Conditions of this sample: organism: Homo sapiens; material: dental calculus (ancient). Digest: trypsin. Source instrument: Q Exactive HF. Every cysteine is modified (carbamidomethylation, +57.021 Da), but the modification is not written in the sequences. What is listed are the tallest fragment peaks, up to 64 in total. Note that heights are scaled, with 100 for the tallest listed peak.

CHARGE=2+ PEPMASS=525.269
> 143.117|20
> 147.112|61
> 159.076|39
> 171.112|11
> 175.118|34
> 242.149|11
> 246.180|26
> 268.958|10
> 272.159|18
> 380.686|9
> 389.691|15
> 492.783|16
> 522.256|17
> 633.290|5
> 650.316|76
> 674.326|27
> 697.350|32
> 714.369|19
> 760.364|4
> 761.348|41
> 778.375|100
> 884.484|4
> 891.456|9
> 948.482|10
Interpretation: TGLQQM(ox)EVK, 0.99
Modified residues: oxidation on M6 | Formula: C43H76N12O16S | Calculated mass: 1048.5223 Da | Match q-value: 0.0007 | Observed mass: 1048.523 Da | Order taken from the database: M6-E7
Peak identities:
147.112 → y1 +K
246.180 → y2 +V
522.256 → y4 +M(ox)E
650.316 → y5 +Q
778.375 → y6 +Q
389.691 → y6(2+)
891.456 → y7 +L
948.482 → y8 +G
159.076 → b2 +TG
272.159 → b3 +L
633.290 → y5-NH3
760.364 → y6-H2O
761.348 → y6-NH3
380.686 → y6-H2O(2+)
884.484 → y8-CH4SO
143.117 → int. GL-CO
171.112 → int. GL
242.149 → int. LQ